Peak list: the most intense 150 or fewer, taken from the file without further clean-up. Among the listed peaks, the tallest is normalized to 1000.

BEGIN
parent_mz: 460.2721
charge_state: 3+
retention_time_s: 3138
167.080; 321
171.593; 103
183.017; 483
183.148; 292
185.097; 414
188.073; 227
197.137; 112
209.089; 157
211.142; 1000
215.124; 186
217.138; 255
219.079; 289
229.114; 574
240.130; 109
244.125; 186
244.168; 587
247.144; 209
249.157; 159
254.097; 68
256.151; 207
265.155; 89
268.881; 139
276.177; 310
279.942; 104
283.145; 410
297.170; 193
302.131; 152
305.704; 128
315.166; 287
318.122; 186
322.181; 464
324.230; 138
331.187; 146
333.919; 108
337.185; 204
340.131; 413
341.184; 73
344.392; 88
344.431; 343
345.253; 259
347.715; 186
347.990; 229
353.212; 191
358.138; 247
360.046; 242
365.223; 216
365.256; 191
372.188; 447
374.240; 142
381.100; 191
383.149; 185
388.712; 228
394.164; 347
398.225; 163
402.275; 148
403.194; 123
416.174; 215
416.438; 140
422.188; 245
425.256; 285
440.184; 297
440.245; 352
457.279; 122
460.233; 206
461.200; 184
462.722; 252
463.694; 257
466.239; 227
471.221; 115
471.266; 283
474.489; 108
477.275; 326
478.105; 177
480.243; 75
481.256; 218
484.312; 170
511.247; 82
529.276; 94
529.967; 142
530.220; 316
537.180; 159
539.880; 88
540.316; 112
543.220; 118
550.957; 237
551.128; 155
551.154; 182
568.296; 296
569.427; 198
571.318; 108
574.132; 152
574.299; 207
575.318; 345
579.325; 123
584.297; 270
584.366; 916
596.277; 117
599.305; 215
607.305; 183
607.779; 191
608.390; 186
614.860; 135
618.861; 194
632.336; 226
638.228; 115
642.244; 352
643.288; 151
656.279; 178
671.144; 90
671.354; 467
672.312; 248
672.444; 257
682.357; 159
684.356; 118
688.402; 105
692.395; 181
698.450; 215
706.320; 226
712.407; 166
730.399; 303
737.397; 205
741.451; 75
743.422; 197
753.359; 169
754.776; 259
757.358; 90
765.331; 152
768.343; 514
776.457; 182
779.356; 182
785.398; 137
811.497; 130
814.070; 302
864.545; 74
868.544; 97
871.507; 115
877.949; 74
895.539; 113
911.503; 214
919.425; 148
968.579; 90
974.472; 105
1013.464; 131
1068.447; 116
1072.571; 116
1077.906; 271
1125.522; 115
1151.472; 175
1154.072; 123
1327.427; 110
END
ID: GAVSPVGVQPILNK
Certainty: very likely
Mods: none
Precursor mass error: -2.6 ppm
Matched intensity: 7%
Backbone bonds with an ion: 5 of 13
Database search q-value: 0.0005
Species: Rattus norvegicus
Precursor neutral mass: 1377.794 Da
Peak annotations: 374.240 y3, 244.168 y4^2, 584.366 y5, 811.497 y7, 315.166 b4, 244.125 y2-NH3

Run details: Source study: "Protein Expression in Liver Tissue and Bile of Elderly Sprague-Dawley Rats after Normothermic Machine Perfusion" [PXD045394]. This one is from Rattus norvegicus. Protease for the digest: trypsin. For these measurements the instrument was impact II.